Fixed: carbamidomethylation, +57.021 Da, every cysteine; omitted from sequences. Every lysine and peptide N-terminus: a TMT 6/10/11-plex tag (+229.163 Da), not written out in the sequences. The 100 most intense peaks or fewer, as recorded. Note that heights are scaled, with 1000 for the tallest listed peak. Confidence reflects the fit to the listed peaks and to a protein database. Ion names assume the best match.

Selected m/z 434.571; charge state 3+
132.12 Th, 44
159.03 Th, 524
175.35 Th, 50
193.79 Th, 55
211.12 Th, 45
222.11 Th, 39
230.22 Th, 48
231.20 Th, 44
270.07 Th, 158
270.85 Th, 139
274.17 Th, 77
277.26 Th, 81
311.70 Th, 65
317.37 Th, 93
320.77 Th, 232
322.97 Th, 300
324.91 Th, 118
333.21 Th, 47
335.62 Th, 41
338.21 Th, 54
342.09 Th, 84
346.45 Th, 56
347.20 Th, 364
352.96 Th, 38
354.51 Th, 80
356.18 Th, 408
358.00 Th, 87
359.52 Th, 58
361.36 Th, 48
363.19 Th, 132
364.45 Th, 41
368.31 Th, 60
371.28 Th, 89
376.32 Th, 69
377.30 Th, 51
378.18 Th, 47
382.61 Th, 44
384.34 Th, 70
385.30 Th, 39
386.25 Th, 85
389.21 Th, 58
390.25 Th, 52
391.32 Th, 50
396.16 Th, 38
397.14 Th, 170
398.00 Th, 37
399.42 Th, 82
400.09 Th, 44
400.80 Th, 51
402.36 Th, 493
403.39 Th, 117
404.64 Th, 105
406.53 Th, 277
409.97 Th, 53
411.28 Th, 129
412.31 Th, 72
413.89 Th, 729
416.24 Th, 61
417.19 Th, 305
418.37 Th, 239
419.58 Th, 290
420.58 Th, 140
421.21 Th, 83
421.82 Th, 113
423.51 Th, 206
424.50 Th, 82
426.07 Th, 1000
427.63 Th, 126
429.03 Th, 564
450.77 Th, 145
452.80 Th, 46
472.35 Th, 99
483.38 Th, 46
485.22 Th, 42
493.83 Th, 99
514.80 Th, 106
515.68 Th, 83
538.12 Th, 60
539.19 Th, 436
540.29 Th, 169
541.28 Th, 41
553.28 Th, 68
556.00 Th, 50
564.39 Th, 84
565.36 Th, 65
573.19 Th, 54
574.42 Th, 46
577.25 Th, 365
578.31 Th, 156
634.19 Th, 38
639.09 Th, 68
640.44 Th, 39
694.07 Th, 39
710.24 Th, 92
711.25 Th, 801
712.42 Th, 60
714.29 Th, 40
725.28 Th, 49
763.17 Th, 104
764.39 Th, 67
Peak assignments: 274.17 y2 +VR | 402.36 y3 +Q | 539.19 y4 +H | 270.07 y4++ | 725.28 y5 +W | 363.19 y5++ | 577.25 b3 +SPY | 763.17 b4 +W | 450.77 b5++ +H | 514.80 b6++ +Q | 564.39 b7++ +V | 386.25 a2 | 159.03 immonium W | 403.39 y3 isotope | 540.29 y4 isotope | 578.31 b3 isotope
Putative IDs:
#1 SPYWHQVR (confidence 99%)
Formula: C58[13C]4H89N16[15N]O14
Backbone bonds with an ion: 5 of 7
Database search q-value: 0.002
From protein: Putative phospholipase B-like 2 (PLBD2, Q8NHP8)

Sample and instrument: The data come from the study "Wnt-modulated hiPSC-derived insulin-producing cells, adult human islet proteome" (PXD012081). Sample species: Homo sapiens. Sample details: run type: fraction series; material: hiPSC-derived pancreatic endocrine cells and adult pancreatic islets (mixed in TMT pool); extract: basic pH reversed-phase peptide fraction. Enzymatic digestion was performed using trypsin. These are CID spectra acquired on Orbitrap Fusion. Fragment masses are of low resolution, good to about 0.5 m/z.